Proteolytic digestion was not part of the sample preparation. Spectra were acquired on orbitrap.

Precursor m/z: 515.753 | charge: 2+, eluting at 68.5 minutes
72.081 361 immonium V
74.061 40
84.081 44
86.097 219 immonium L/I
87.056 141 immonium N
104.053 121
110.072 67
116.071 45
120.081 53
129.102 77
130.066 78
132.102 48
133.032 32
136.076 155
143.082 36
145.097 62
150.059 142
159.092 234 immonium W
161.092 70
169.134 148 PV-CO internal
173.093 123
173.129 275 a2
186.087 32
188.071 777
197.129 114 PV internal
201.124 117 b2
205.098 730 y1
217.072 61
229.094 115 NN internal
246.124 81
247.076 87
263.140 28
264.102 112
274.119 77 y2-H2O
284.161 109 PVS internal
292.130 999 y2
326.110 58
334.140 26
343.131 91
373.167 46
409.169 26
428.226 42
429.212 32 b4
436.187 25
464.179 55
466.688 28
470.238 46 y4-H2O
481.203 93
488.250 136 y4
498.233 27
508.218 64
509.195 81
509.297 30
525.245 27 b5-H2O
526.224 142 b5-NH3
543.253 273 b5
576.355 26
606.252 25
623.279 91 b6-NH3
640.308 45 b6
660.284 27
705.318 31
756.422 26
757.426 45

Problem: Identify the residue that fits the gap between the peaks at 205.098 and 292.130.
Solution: Here the gap is 87.032, a match for serine (S) with its residue mass of 87.032.

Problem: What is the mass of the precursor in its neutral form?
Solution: Multiplying (m/z − 1.00728) by 2 gives a neutral mass of 1029.491 Da.

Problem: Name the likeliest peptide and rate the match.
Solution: SLNNNPVSW
Est. probability: 0.99
Runners-up: none in contention

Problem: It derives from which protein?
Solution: Protein diaphanous homolog 1 (DIAPH1, O60610), residues 171 to 179.